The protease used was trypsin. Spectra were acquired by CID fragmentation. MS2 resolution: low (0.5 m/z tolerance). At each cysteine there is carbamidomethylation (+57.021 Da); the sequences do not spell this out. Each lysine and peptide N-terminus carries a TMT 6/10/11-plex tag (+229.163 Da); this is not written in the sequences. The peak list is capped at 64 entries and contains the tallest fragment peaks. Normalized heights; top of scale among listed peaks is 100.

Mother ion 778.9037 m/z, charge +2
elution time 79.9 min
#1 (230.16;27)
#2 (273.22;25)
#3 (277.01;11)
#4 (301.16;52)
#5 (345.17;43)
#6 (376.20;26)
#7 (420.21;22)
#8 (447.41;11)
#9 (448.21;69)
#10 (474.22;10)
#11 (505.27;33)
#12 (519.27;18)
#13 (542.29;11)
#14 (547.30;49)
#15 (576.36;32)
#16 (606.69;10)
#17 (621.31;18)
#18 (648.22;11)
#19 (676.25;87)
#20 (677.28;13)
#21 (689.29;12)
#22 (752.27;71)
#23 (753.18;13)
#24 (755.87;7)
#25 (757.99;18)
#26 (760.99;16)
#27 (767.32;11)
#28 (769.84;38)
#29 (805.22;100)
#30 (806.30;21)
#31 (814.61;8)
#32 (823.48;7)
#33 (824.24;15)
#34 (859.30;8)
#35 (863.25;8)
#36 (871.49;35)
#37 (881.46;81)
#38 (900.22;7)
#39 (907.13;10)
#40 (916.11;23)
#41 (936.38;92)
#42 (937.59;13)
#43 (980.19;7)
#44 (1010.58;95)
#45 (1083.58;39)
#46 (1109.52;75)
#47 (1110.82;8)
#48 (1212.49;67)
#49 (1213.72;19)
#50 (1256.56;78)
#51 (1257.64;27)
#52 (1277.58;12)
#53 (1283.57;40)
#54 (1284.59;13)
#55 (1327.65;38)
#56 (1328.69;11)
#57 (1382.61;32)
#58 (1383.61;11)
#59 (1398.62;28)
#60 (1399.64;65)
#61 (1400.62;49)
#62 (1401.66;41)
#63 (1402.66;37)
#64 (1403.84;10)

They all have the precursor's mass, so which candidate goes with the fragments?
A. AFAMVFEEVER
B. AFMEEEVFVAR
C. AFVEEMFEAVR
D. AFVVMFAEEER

Answer: C
The matched b and y ions number 7 for A, 7 for B, 20 for C and 8 for D.

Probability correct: 99%
Peak labels:
a_1 273.22
b_1 301.16
y_3 345.17
a_2 420.21
b_2 448.21
y_4 474.22
a_3 519.27
b_3 547.30
y_5 621.31
b_4 676.25
b_4+i 677.28
y_6 752.27
y_6+i 753.18
p-H2O²⁺ 769.84
y_7 881.46
b_6 936.38
y_8 1010.58
b_7 1083.58
y_9 1109.52
b_8 1212.49
y_10 1256.56
y_10+i 1257.64
b_9 1283.57
b_9+i 1284.59
b_10 1382.61
b_10+i 1383.61